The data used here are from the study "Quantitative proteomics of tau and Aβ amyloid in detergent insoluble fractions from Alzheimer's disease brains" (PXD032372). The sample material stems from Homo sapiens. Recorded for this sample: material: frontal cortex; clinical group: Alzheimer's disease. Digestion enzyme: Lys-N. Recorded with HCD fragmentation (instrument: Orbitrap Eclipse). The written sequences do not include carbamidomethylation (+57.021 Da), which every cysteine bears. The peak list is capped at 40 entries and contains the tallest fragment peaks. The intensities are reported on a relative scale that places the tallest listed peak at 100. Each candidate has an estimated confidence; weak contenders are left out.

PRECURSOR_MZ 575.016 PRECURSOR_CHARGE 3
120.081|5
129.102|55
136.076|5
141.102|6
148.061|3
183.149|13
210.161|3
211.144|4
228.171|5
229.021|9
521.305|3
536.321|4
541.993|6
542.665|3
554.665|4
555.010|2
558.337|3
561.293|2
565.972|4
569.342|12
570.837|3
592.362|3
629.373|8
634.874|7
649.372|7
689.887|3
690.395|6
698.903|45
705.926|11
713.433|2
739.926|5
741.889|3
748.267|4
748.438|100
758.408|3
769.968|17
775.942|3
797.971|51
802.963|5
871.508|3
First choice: KVVQQLRLEAGLNRV (99%)
Modifications: none
Monoisotopic mass: 1722.0264 Da
Matched intensity: 59%
Bonds covered: 9 of 14
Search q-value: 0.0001
Species: Homo sapiens
Precursor neutral mass: 1722.026 Da
Explained peaks:
210.161,b2-18
211.144,b2-17
228.171,b2
558.337,y5
569.342,prec-17^3+
570.837,y10^2+
629.373,y6
634.874,y11^2+
689.887,y12-18^2+
690.395,y12-17^2+
698.903,y12^2+
739.926,y13-17^2+
748.438,y13^2+
758.408,y7
797.971,y14^2+
871.508,y8